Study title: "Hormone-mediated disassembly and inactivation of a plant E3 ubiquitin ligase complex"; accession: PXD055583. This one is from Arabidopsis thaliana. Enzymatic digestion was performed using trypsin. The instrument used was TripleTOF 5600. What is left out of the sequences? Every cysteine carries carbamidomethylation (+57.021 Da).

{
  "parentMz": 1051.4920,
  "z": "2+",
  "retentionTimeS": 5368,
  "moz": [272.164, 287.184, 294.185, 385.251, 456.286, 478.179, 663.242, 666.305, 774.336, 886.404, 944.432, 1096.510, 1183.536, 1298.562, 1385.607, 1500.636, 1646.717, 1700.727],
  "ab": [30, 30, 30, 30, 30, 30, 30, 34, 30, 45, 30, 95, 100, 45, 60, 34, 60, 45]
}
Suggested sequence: TLGLAFNSDSPLSDECTFK
Match confidence: very high, 99%
Elemental formula: C91H140N22O33S; Theoretical neutral mass: 2100.9674 Da; Bonds covered: 9 of 18; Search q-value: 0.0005; Precursor neutral mass: 2100.969 Da; Residues the ladder does not order: T1-L2, F6-N7, P11-T17, F18-K19
Peak identities: 294.185 (y2), 1096.510 (y9), 1183.536 (y10), 1298.562 (y11), 1385.607 (y12), 1646.717 (y14), 944.432 (y17++), 272.164 (b3), 385.251 (b4), 456.286 (b5), 666.305 (y5-H2O), 1700.727 (y15-NH3)